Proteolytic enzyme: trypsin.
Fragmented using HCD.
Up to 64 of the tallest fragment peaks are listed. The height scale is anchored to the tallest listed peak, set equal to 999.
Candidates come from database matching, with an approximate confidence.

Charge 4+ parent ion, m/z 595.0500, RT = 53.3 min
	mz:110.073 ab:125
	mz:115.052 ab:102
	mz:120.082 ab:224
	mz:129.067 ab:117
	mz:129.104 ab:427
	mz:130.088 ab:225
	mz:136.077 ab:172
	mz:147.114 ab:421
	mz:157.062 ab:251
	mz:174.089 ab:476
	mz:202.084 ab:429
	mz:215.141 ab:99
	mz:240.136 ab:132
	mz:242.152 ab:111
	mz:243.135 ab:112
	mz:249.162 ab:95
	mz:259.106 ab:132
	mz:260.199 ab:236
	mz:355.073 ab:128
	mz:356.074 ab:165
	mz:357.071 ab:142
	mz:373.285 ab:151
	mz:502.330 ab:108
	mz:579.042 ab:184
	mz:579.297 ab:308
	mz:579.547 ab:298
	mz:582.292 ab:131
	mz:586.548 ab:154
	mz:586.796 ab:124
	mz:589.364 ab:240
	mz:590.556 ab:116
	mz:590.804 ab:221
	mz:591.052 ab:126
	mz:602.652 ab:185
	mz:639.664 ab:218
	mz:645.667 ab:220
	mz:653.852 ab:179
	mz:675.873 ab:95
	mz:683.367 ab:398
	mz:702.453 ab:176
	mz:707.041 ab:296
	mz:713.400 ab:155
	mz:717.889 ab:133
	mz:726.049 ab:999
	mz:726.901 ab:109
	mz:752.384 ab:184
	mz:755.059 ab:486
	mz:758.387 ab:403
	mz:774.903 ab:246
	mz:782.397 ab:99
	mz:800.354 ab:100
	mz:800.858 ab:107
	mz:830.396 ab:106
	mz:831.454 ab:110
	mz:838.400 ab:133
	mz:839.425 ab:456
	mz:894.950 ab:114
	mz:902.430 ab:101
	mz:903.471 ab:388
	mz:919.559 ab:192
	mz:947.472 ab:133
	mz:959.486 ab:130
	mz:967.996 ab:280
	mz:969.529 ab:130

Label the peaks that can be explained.
147.114 = y1, 260.199 = y2, 373.285 = y3, 502.330 = y4, 589.364 = y5, 702.453 = y6, 653.852 = y11^2+, 717.889 = y12^2+, 774.903 = y13^2+, 839.425 = y14^2+, 903.471 = y15^2+, 602.652 = y15^3+, 967.996 = y16^2+, 645.667 = y16^3+, 683.367 = y17^3+, 707.041 = y18^3+, 726.049 = y19^3+, 755.059 = y20^3+, 202.084 = b2, 259.106 = b3, 129.104 = y1-H2O, 130.088 = y1-NH3, 959.486 = y16-NH3^2+, 174.089 = a2, 590.556 = precursor-H2O^4+, 590.804 = precursor-NH3^4+, 129.067 = internal-GA, 215.141 = internal-LE-CO, 242.152 = internal-GAL, 243.135 = internal-LE, 591.052 = precursor-NH3^4+ isotope

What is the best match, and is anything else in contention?
NSGALEKENQMRMADLSELLK - probable

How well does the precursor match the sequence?
The calculated m/z comes out at 595.0517, for an error of -2.9 ppm.

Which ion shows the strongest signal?
That's y19^3+ at m/z 726.049, in other words the last 19 residues (GALEKENQMRMADLSELLK), charge 3+.